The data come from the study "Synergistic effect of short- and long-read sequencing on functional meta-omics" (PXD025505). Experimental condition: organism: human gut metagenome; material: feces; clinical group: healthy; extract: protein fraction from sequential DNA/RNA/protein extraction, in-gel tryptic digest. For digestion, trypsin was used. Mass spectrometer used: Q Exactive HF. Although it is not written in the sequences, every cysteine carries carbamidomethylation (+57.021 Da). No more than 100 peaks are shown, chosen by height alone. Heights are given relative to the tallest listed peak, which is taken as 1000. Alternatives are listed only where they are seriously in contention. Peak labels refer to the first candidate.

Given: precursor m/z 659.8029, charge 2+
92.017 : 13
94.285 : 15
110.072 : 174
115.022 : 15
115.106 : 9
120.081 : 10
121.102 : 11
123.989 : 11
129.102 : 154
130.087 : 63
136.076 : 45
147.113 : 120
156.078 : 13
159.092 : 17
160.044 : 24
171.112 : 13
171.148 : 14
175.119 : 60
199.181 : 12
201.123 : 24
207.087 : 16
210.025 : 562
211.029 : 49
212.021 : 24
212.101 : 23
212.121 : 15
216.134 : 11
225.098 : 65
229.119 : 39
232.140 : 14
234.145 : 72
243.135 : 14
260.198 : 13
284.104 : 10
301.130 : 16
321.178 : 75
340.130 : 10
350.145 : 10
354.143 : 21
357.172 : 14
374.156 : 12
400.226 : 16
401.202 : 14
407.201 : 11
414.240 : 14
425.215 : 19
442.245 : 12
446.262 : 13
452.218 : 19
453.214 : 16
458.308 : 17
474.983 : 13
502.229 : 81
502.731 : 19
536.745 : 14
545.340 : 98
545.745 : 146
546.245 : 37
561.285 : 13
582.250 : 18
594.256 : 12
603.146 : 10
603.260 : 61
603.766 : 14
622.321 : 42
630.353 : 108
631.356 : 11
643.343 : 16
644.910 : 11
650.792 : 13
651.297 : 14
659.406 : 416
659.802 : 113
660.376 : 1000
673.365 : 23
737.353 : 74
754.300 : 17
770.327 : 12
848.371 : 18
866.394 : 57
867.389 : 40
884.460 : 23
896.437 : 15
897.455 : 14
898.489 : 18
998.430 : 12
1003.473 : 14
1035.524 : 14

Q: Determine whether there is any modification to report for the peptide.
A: Yes, list deamidation on N6.

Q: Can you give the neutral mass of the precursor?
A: Taking the proton mass 1.00728 off the m/z and then multiplying by 2 gives 1317.591 Da.

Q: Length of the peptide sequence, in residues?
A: 12 residues in total.

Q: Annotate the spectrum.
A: 110.07 is H immonium; 129.10 is y1-18; 545.75 is y10^2; 147.11 is y1; 659.80 is prec^2; 502.23 is y9^2; 321.18 is y3; 737.35 is y7; 234.15 is y2; 130.09 is y1-17; 603.26 is y11^2; 866.39 is y8; 622.32 is y6; 229.12 is b2; 546.25 is y10^2 M+1; 201.12 is a2; 354.14 is int SHE; 425.22 is a4; 452.22 is y4; 502.73 is y9^2 M+1; 582.25 is b5; 754.30 is b7; 453.21 is b4; 651.30 is prec-18^2 M+1; 536.75 is y10-18^2; 603.77 is y11^2 M+1; 650.79 is prec-18^2; 594.26 is y11-18^2; 998.43 is b9; 216.13 is y2-18

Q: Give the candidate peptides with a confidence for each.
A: LDSHEN[Deamidated]GIMSSK
Estimated confidence: 0.99

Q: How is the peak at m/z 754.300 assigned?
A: m/z 754.300 is due to b7, that is, the first 7 residues (LDSHENG), charge 1+.